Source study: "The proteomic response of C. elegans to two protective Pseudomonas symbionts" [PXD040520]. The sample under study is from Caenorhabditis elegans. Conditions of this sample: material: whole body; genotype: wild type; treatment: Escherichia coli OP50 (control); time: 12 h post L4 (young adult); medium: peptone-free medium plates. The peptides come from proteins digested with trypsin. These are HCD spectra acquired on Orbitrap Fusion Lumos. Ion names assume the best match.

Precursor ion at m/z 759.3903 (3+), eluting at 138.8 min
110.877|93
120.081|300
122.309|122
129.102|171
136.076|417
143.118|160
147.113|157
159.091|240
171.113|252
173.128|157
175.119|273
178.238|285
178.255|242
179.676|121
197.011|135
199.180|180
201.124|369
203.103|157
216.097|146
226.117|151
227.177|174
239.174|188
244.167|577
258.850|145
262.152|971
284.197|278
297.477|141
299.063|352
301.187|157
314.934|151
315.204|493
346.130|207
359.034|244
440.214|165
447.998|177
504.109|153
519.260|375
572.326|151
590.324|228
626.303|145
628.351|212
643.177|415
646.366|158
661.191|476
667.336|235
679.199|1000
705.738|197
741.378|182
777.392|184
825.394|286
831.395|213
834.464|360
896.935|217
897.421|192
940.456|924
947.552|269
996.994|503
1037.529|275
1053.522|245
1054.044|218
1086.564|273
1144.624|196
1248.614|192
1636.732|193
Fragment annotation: y1 +K 147.113, y2 +P 244.167, y5 +FFE 667.336, y7 +C[Carbamidomethyl]I 940.456, y8 +P 1037.529, y8++ 519.260, y10 +PN 1248.614, y14++ 896.935, y16++ +LS 996.994, y17++ +L 1053.522, b2 +GL 171.113, b3 +L 284.197, y1-H2O 129.102, a2 143.118, immonium F 120.081
Proposed peptide: GLLLSC[Carbamidomethyl]IRDPNPC[Carbamidomethyl]IFFEPK
Confidence: 99%
Competing matches: none close
Modifications: carbamidomethylation on C6 and carbamidomethylation on C13; Theoretical neutral mass: 2275.1493 Da; Mass error: -0.1 ppm; Protein's organism: Caenorhabditis elegans; Neutral mass: 2275.149 Da; Residues the ladder does not order: G1-L2, L4-S5, C6-D9, P10-N11, C13-I14, F15-E17